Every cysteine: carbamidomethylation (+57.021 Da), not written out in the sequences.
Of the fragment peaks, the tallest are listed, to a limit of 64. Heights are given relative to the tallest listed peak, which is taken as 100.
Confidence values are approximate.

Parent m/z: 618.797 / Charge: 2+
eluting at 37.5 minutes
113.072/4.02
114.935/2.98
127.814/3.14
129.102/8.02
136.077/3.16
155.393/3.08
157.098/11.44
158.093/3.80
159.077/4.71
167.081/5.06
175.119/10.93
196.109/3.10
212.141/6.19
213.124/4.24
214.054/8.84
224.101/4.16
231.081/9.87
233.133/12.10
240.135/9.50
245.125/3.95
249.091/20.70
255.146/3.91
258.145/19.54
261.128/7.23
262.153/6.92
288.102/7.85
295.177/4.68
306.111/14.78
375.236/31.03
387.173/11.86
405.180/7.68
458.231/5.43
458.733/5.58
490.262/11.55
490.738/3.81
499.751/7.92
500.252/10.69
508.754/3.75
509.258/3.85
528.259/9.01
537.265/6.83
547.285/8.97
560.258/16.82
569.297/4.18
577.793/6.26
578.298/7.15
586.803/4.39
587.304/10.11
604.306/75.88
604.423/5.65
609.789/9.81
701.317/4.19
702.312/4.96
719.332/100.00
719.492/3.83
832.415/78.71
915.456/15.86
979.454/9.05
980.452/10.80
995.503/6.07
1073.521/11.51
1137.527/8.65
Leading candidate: VGTM[+15.9949]LDGGDLSR [secure, 99%]
Modified residues: oxidation on M4 | Elemental formula: C49H85N15O20S | Monoisotopic mass: 1235.5816 Da | Explained intensity: 81% | From protein: Uromodulin (UMOD, P07911) | Protein positions: 487-498 | Observed mass: 1235.579 Da | Stretches of unproven order: none
Annotation: 175.119 y(1); 262.153 y(2); 375.236 y(3); 490.262 y(4); 547.285 y(5); 604.306 y(6); 719.332 y(7); 832.415 y(8); 979.454 y(9); 1137.527 y(11); 157.098 b(2); 258.145 b(3); 405.180 b(4); 158.093 y(1)-NH3; 245.125 y(2)-NH3; 701.317 y(7)-H2O; 702.312 y(7)-NH3; 915.456 y(9)-CH4SO; 1073.521 y(11)-CH4SO; 560.258 y(11)-H2O^2; 240.135 b(3)-H2O; 387.173 b(4)-H2O; 500.252 b(5)-H2O; 569.297 b(6)-CH4SO; 129.102 a(2); 586.803 precursor-CH4SO^2; 609.789 precursor-H2O^2; 159.077 int. GT; 231.081 int. TM[+15.9949]-H2O; 233.133 int. M[+15.9949]L-CO; 249.091 int. TM[+15.9949]; 261.128 int. M[+15.9949]L; 288.102 int. GTM[+15.9949]-H2O; 306.111 int. GTM[+15.9949]; 980.452 y(9) iso1

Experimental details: Taxonomy: Homo sapiens. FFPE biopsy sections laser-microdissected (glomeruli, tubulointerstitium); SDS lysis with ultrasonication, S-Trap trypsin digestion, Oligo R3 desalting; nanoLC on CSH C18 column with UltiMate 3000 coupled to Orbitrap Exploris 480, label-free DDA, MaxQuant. Experimental condition: material: laser-microdissected kidney biopsy tissue (FFPE); clinical group: idiopathic nephrotic syndrome. Digestion of the proteins employed trypsin. Data were collected with HCD fragmentation on Orbitrap Exploris 480.